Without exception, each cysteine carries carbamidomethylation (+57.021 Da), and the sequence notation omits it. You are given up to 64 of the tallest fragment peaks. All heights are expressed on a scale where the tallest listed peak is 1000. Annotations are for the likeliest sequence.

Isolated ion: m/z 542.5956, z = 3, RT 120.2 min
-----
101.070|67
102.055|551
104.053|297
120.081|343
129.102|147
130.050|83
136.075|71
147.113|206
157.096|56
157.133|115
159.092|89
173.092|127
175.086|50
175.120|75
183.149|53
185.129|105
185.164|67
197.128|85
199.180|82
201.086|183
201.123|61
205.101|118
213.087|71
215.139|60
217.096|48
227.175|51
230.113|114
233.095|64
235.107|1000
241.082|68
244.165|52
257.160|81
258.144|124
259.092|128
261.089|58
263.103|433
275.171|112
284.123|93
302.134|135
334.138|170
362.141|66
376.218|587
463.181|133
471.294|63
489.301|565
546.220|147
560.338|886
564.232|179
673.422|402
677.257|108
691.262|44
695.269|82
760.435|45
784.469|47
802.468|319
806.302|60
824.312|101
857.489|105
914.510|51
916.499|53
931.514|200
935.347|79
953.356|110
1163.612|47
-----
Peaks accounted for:
101.07: immonium Q
102.06: immonium E
104.05: immonium M
120.08: immonium F
129.10: y1-H2O
147.11: y1
157.13: int. LA-CO
173.09: int. AE-CO
185.13: int. LA
197.13: int. LT-H2O
201.09: int. AE
205.10: int. TM-CO
215.14: int. LT
230.11: int. TQ
233.10: int. TM
235.11: a2
241.08: int. EE-H2O
257.16: y2-H2O
258.14: y2-NH3
259.09: int. EE
261.09: int. ME
263.10: b2
275.17: y2
284.12: int. AET-H2O
302.13: int. AET
334.14: b3
362.14: int. ETM
376.22: y3
463.18: b4
471.29: y4-H2O
489.30: y4
546.22: b5-H2O
560.34: y5
564.23: b5
673.42: y6
677.26: b6-H2O
695.27: b6
802.47: y7
806.30: b7-H2O
824.31: b7
931.51: y8
935.35: b8-H2O
953.36: b8
1163.61: y10
Top hit: DFAETMEELALTQK - 0.99
Mods: none; Calculated monoisotopic mass: 1624.7654 Da; Error: -0.3 ppm; Precursor neutral mass: 1624.765 Da

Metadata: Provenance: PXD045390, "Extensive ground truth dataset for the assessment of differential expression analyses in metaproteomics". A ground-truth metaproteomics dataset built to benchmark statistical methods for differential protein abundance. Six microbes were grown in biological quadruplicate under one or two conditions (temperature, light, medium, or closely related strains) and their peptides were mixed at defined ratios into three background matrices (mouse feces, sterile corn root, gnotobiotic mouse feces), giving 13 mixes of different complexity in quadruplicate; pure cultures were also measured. The sample was digested using trypsin. For these measurements the instrument was Orbitrap Exploris 480 and fragmentation was done by HCD.